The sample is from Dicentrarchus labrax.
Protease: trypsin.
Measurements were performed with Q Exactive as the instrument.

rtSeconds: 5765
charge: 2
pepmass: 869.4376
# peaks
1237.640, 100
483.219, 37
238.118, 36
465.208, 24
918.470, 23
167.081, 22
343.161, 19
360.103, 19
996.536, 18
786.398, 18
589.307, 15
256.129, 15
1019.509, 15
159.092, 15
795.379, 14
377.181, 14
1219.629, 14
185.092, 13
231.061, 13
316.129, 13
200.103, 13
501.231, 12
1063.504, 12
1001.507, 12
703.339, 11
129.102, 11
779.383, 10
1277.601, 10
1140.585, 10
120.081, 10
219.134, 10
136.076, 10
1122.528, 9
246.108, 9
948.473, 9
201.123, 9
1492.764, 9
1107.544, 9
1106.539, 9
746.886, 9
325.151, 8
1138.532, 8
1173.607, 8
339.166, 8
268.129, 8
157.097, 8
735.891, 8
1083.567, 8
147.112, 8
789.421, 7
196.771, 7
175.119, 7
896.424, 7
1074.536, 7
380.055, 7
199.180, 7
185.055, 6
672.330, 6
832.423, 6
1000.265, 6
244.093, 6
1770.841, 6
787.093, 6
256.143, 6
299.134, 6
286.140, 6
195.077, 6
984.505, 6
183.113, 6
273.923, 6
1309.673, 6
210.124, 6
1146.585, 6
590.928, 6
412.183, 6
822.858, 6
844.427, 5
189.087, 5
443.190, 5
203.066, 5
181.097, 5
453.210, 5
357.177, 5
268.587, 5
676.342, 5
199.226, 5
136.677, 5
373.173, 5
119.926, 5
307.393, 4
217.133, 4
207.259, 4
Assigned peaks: 1237.640 y12, 483.219 b6-H2O, 238.118 internal-GTP-H2O, 343.161 b4, 996.536 y9, 786.398 y7, 589.307 internal-PGSPLH, 256.129 internal-GTP, 1219.629 y12-H2O, 501.231 b6, 1140.585 y11, 219.134 y2, 246.108 b3, 201.123 y2-H2O, 1492.764 y15, 746.886 y15^2+, 325.151 b4-H2O, 339.166 internal-PGSP, 268.129 internal-TPS-H2O, 1083.567 y10, 286.140 internal-TPS, 412.183 b5-H2O, 357.177 internal-TPSA
Shortlist:
1) SGTPSAPGSPLHSLETSL [highly likely]
Calculated mass: 1736.8581 Da | Error: +1.5 ppm | Intensity explained: 40% | Protein: Calcium-transporting ATPase (atp2b1a, A0A8C4IC83) | Protein positions: 1230-1247 | Measured neutral mass: 1736.861 Da | Order not fixed by the main ion series: S1-T3, S5-A6, P10-L11, H12-T16, S17-L18